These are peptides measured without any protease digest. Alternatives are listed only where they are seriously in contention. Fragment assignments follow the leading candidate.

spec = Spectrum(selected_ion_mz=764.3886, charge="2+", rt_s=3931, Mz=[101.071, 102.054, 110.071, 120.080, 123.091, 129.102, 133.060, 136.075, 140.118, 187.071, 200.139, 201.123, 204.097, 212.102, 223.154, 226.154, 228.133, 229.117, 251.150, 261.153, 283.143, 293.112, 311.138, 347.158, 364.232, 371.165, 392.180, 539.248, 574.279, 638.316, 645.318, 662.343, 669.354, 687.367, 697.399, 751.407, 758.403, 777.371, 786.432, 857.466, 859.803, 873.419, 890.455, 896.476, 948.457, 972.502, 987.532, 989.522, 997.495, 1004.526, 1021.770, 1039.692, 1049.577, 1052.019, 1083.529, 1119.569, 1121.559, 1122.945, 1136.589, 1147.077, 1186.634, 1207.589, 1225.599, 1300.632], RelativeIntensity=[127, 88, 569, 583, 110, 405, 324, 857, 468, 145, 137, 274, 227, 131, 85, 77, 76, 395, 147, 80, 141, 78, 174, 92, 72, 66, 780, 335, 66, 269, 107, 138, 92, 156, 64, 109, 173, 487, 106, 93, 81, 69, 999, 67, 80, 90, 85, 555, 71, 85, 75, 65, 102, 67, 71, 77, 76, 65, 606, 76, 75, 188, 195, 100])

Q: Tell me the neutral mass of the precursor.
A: From (m/z − 1.00728) × 2 we get 1526.763 Da.

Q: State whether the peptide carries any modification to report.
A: No, there is none to report.

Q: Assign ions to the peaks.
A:
133.060,y1 +N
204.097,y2 +A
662.343,y7
777.371,y8 +D
890.455,y9 +L
989.522,y10 +V
1136.589,y11 +F
229.117,b2 +DL
392.180,b3 +Y
539.248,b4 +F
638.316,b5 +V
751.407,b6 +L
1225.599,b11
187.071,y2-17
645.318,y7-17
972.502,y10-17
1119.569,y11-17
1207.589,b11-18
201.123,a2
283.143,int YF-28
311.138,int YF
120.080,imm. F
136.075,imm. Y

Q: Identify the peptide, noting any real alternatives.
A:
  DLYFVLDKSGSVAN (0.99)